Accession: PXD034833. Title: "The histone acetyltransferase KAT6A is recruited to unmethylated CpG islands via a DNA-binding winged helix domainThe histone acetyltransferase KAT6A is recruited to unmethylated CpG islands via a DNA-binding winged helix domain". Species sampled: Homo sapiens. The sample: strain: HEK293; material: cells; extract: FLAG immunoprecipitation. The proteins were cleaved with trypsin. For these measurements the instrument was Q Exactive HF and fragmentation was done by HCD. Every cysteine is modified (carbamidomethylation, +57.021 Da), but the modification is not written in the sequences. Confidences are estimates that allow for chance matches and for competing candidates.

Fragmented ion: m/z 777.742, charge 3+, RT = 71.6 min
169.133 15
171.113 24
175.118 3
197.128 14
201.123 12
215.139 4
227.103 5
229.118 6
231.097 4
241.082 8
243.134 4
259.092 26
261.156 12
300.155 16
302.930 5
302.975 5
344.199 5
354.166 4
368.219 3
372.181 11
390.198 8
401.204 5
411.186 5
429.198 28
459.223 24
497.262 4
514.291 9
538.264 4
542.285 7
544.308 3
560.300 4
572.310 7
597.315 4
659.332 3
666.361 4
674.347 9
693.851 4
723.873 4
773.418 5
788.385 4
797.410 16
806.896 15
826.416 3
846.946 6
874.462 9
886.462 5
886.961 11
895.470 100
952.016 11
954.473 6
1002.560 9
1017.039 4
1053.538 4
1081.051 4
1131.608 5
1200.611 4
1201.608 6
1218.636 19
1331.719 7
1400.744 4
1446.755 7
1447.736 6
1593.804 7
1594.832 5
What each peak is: internal-PV-CO at 169.133, b(2) at 171.113, internal-PV at 197.128, internal-IS at 201.123, internal-LE-CO at 215.139, internal-DI at 229.118, internal-EE-CO at 231.097, internal-EE-H2O at 241.082, internal-LE at 243.134, internal-EE at 259.092, y(2) at 261.156, b(3) at 300.155, internal-PVF at 344.199, y(3)-H2O at 372.181, y(3) at 390.198, a(4) at 401.204, b(4)-H2O at 411.186, b(4) at 429.198, internal-PVFD at 459.223, a(5) at 514.291, b(5) at 542.285, y(5) at 560.300, internal-PVFDI at 572.310, y(12)^2 at 666.361, y(6) at 674.347, y(13)^2 at 723.873, y(7) at 773.418, y(14)^2 at 797.410, y(15)^2 at 846.946, y(8) at 874.462, b(16)^2 at 886.462, y(16)-NH3^2 at 886.961, y(16)^2 at 895.470, y(17)^2 at 952.016, y(9) at 1002.560, y(19)^2 at 1081.051, y(10) at 1131.608, b(11) at 1200.611, y(11)-NH3 at 1201.608, y(11) at 1218.636, y(12) at 1331.719, y(13) at 1446.755, y(14) at 1593.804
Ranked matches: {"GLEEIPVFDISEKTVNGIENK": "99%"}
Modifications: none | Theoretical neutral mass: 2330.2006 Da | Backbone bonds with an ion: 17 of 20 | Protein match: Telomere-associated protein RIF1 (RIF1, Q5UIP0) | Protein's organism: Homo sapiens | Residues whose order the peaks leave open: G1-L2, G17-I18, N20-K21